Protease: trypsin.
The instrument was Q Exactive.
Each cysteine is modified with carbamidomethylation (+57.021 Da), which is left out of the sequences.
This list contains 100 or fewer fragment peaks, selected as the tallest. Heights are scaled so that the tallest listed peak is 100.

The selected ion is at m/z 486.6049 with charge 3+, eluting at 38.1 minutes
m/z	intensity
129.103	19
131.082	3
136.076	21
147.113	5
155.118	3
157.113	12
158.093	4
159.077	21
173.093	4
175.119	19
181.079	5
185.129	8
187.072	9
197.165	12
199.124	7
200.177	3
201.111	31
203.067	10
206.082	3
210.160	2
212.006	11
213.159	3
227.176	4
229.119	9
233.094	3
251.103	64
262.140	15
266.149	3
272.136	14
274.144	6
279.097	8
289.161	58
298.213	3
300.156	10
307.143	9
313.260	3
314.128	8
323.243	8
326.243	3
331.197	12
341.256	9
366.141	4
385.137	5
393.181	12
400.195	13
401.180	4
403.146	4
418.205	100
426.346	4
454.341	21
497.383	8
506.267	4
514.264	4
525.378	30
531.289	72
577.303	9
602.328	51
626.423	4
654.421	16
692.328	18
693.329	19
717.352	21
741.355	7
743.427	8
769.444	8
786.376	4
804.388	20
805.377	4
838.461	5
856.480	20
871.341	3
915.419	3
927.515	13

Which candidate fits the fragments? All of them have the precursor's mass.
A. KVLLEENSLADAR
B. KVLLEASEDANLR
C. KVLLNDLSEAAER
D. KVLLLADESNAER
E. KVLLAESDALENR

KVLLAESDALENR (E).

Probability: 99%
Labelled peaks:
| m/z | ion |
|---|---|
| 158.093 | y1-NH3 |
| 159.077 | int DA-CO |
| 175.119 | y1 |
| 185.129 | int LA |
| 187.072 | int DA |
| 200.177 | a2 |
| 203.067 | int SD |
| 210.160 | b2-H2O |
| 213.159 | int VL |
| 227.176 | int LL |
| 266.149 | y4^2 |
| 272.136 | y2-NH3 |
| 289.161 | y2 |
| 298.213 | int LLA |
| 300.156 | int DAL |
| 313.260 | a3 |
| 323.243 | b3-H2O |
| 326.243 | int VLL |
| 341.256 | b3 |
| 400.195 | y3-H2O |
| 401.180 | y3-NH3 |
| 403.146 | int AESD |
| 418.205 | y3 |
| 426.346 | a4 |
| 454.341 | b4 |
| 497.383 | a5 |
| 514.264 | y4-NH3 |
| 525.378 | b5 |
| 531.289 | y4 |
| 602.328 | y5 |
| 626.423 | a6 |
| 654.421 | b6 |
| 717.352 | y6 |
| 786.376 | y7-H2O |
| 804.388 | y7 |
| 838.461 | b8-H2O |
| 856.480 | b8 |
| 915.419 | y8-H2O |
| 927.515 | b9 |
Probably mixed in: DYDALMDK (2+), giving y1 147.113, y2 262.140, b2 279.097, y3 393.181, y4 506.267, y5 577.303, y6 692.328